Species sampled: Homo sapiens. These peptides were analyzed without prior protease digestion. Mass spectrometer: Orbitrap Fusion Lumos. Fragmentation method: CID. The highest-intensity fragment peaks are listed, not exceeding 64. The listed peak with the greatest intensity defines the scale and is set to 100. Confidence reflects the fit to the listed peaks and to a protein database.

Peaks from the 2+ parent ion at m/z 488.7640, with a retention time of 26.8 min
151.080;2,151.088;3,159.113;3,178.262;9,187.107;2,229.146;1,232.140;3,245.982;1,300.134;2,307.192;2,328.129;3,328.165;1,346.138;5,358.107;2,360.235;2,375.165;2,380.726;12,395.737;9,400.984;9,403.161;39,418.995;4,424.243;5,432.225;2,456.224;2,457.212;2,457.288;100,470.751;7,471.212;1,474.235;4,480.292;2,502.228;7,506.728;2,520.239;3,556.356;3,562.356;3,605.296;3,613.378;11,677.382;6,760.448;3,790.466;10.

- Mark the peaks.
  {"457.29": "y4", "403.16": "b4-H2O", "380.73": "y7++", "613.38": "y6", "502.23": "b5-H2O", "424.24": "y8++", "346.14": "b3-H2O", "520.24": "b5", "760.45": "y7", "232.14": "y2", "556.36": "y5", "360.24": "y3", "307.19": "y6++", "229.15": "y4++"}

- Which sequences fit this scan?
  ESFGVPKGR
How sure: confident, 99%

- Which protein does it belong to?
  Diacylglycerol kinase delta (DGKD, Q16760), residues 667 to 675.

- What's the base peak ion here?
  The annotation at m/z 457.288 is y4, which stands for the last 4 residues (PKGR), charge 1+.